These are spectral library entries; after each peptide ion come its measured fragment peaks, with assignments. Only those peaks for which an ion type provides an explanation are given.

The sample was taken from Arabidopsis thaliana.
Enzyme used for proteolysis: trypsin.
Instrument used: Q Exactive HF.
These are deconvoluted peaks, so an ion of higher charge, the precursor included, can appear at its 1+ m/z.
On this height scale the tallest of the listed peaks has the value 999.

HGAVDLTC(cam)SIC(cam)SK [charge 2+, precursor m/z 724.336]
110.072 999 H immonium
129.102 161 y1-18
130.087 75 y1-17
133.043 102 C(cam) immonium
147.113 138 y1
167.093 96 a2
195.088 835 b2
201.123 33 int(SI)
216.134 69 y2-18
229.118 48 int(DL)
234.145 266 y2
248.114 216 b3-18
266.125 425 b3
337.198 109 a4
347.679 42 b7^2
365.193 354 b4
376.163 40 y3-18
394.175 616 y3
462.207 86 b5-18
480.220 312 b5
507.259 91 y4
518.749 43 b10-18^2
593.299 292 b6
676.338 51 b7-18
694.352 114 b7
754.320 177 y6
854.383 85 b8
855.371 318 y7
923.402 112 b9-18
941.410 170 b9
968.454 272 y8
1026.502 53 a10
1036.486 194 b10-18
1054.500 175 b10
1083.481 465 y9
1182.546 325 y10
1214.528 132 b11
1253.584 398 y11
1301.563 33 b12
1310.605 712 y12
Probability correct: 99%

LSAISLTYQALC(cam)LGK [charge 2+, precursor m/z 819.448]
129.102 74 y1-18
130.086 49 y1-17
136.076 97 Y immonium
147.113 104 y1
173.128 134 a2
183.113 321 b2-18
187.144 53 int(LT-28)
201.123 222 b2
204.134 172 y2
215.139 71 int(LT)
244.165 58 a3
254.150 939 b3-18
272.160 531 b3
317.219 132 y3
357.250 263 a4
359.192 82 int(SAIS)
367.236 65 b4-18
385.244 121 b4
454.266 193 b5-18
472.278 104 b5
477.250 424 y4
590.336 185 y5
661.373 280 y6
772.405 80 y7-17
789.427 182 y7
952.494 481 y8
1053.540 750 y9
1166.621 405 y10
1235.636 98 y11-18
1253.656 999 y11
1437.776 46 y13
Probability correct: 99%

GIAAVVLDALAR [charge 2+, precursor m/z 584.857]
86.097 278 L/I immonium
115.087 27 int(AA-28)
143.082 47 int(AA)
143.118 445 a2
171.113 442 b2
171.149 32 int(VV-28)
175.119 129 y1
185.165 97 int(VL-28)
199.144 30 int(VV)
213.160 67 int(VL)
242.150 690 b3
246.155 57 y2
285.192 104 a4
313.187 378 b4
341.217 81 int(AAVV)
359.242 36 y3
384.260 147 a5
412.254 173 b5
430.277 241 y4
483.329 27 a6
511.324 33 b6
545.304 286 y5
575.847 31 precursor-18^2
658.388 524 y6
757.456 999 y7
856.525 502 y8
927.563 279 y9
998.600 271 y10
Probability correct: 99%

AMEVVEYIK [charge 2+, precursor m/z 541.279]
84.045 143 E-18 immonium
84.081 158 K-17 immonium
86.097 999 L/I immonium
102.055 95 E immonium
104.053 68 M immonium
129.102 334 y1-18
130.086 98 y1-17
136.076 310 Y immonium
147.113 209 y1
175.090 357 a2
203.085 164 b2
260.197 60 y2
332.126 67 b3
423.261 53 y3
552.305 69 y4
651.371 107 y5
750.440 117 y6
879.481 216 y7
Probability correct: 99%

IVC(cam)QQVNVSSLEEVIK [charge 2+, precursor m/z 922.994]
129.102 47 y1-18
133.043 232 C(cam) immonium
147.113 99 y1
185.165 223 a2
213.160 180 b2
257.124 55 int(QQ)
260.105 61 int(VC(cam))
260.196 160 y2
289.096 496 int(C(cam)Q)
359.265 83 y3
373.190 286 b3
388.163 70 int(VC(cam)Q)
417.154 380 int(C(cam)QQ)
488.306 132 y4
501.248 135 b4
516.221 227 int(VC(cam)QQ)
612.282 53 b5-17
617.349 133 y5
629.307 244 b5
711.353 40 b6-17
727.897 72 y13-18^2
728.381 118 b6
816.914 96 y14^2
817.457 136 y7
904.498 726 y8
941.488 105 b8
1003.565 267 y9
1117.608 999 y10
1216.676 676 y11
1327.712 161 y12-17
1344.733 380 y12
1455.770 141 y13-17
1472.792 185 y13
1615.796 187 y14-17
1632.822 150 y14
Probability correct: 99%